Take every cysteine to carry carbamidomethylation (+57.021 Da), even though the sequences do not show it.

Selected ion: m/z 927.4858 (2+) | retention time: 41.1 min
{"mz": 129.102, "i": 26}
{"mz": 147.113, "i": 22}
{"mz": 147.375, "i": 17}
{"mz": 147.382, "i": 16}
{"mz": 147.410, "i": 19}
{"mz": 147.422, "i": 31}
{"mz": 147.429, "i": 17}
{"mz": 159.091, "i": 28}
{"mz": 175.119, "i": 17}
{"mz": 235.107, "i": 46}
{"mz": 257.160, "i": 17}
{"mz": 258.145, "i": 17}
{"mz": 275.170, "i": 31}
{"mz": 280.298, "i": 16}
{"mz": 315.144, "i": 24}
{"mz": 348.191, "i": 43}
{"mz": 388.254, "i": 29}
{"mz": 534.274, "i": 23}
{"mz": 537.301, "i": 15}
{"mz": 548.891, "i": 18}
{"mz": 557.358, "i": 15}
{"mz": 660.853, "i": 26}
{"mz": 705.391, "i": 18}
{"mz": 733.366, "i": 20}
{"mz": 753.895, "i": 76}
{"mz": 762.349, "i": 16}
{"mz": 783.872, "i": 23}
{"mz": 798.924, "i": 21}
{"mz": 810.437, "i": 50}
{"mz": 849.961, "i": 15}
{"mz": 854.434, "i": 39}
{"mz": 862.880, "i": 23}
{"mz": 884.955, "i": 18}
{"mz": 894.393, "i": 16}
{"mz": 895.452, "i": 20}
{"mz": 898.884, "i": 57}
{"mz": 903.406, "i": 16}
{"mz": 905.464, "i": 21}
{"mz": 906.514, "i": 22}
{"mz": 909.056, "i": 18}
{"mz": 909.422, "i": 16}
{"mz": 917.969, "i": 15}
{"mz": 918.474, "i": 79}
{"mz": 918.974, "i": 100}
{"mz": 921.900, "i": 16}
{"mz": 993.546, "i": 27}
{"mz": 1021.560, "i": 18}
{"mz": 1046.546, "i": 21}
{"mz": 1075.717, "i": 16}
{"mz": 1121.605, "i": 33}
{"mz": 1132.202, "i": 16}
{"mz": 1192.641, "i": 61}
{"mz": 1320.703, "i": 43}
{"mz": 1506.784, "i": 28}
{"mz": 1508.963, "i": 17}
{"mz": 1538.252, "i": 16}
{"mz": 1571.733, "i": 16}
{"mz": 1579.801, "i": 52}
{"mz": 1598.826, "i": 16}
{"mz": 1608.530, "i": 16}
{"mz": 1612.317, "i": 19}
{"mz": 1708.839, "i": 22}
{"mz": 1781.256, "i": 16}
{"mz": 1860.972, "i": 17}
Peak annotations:
m/z 147.113: y1
m/z 275.170: y2
m/z 388.254: y3
m/z 906.514: y7
m/z 993.546: y8
m/z 1121.605: y9
m/z 1192.641: y10
m/z 1320.703: y11
m/z 660.853: y11++
m/z 1506.784: y12
m/z 753.895: y12++
m/z 810.437: y13++
m/z 235.107: b2
m/z 348.191: b3
m/z 534.274: b4
m/z 733.366: b6
m/z 1579.801: b13
m/z 854.434: b14++
m/z 129.102: y1-H2O
m/z 257.160: y2-H2O
m/z 258.145: y2-NH3
m/z 918.474: parent-H2O++
m/z 918.974: parent-NH3++
m/z 315.144: internal WQ
m/z 159.091: immonium W
Sequences that fit:
- SFLWQAQSFRSQLQK - very high
Mods: none
Molecular formula: C85H128N24O23
Monoisotopic mass: 1852.9584 Da
Error: -0.7 ppm
Share of listed intensity explained: 57%
Observed mass: 1852.957 Da

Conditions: Conditions of this sample: run type: standard. Fragmentation was carried out by HCD. Sample: chemically synthesised peptides.